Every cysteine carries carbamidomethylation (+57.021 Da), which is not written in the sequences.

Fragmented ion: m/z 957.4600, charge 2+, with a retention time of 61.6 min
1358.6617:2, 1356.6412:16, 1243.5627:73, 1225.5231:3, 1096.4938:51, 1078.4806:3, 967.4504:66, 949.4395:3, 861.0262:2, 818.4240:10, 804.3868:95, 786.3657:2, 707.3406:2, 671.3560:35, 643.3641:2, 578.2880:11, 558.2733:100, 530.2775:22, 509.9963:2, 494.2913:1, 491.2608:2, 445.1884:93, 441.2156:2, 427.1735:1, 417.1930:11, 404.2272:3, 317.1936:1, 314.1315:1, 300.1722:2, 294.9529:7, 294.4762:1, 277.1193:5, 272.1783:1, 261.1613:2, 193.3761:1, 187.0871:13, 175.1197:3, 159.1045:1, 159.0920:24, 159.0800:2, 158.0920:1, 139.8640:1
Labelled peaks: y1 +R 175.1197, y3 +AA 317.1936, y4 +S 404.2272, y5 +S 491.2608, y6 +S 578.2880, y7 +E 707.3406, y8 +P 804.3868, y9 +Y 967.4504, y10 +E 1096.4938, y11 +F 1243.5627, y12 +L 1356.6412, b3 +[Gln->pyro-Glu]-QFW 445.1884, b4 +L 558.2733, b5 +L 671.3560, b6 +F 818.4240, y1-NH3 158.0920, y9-H2O 949.4395, y10-H2O 1078.4806, b3-H2O 427.1735, a3 417.1930, a4 530.2775, a5 643.3641, internal LF 261.1613, internal WL-CO 272.1783, internal FE 277.1193, internal WL 300.1722, imm. W 159.0920
Best candidate: [Gln->pyro-Glu]-QFWLLFEYPESSSAAR
Estimated confidence: almost certain, 99%
Modifications: cyclisation to pyroglutamate on the N-terminus; Monoisotopic mass: 1912.8996 Da; Precursor error: +3.1 ppm; Intensity explained: 94%; Species: Homo sapiens; Neutral mass: 1912.905 Da; Order not shown by the fragments: Q1-W3

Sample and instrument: Species sampled: Homo sapiens. Enzyme used for proteolysis: trypsin. The spectra were recorded with HCD fragmentation.